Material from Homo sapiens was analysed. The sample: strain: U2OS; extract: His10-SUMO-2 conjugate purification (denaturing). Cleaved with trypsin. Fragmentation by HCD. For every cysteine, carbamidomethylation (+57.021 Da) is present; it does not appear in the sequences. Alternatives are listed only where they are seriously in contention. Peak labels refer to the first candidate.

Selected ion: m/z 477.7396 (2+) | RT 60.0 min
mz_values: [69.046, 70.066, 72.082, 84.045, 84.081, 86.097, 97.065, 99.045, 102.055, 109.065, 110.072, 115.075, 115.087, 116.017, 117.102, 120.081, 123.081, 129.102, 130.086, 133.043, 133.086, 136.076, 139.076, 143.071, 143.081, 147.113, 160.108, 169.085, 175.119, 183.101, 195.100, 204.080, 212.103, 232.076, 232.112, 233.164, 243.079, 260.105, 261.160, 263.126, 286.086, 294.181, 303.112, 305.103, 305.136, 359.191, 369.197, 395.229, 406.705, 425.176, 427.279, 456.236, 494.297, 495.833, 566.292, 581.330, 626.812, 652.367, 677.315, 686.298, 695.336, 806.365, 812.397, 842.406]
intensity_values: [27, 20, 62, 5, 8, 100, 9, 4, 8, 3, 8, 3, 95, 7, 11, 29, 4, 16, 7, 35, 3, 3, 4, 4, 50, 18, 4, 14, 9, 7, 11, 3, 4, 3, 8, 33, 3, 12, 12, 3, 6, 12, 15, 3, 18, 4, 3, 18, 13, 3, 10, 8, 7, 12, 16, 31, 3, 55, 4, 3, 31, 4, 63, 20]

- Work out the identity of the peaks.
  72.082 [imm V], 84.081 [imm K-17], 115.087 [a1], 120.081 [imm F], 129.102 [y1-18], 130.086 [y1-17], 133.043 [imm C(cam)], 143.081 [b1], 147.113 [y1], 204.080 [CA-28 internal], 232.076 [CA internal], 294.181 [y2], 303.112 [b2], 359.191 [ASVT internal], 395.229 [y3], 406.705 [y7^2+], 494.297 [y4], 581.330 [y5], 652.367 [y6], 812.397 [y7]

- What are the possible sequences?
  (+43.01)-VCASVTFK (99%)

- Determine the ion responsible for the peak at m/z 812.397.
  m/z 812.397 = y7; the last 7 residues (CASVTFK), charge 1+.

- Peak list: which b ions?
  b1 and b2.

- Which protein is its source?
  Exportin-2 (CSE1L, P55060), residues 60 to 67.

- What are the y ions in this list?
  y1, y2, y3, y4, y5, y6 and y7.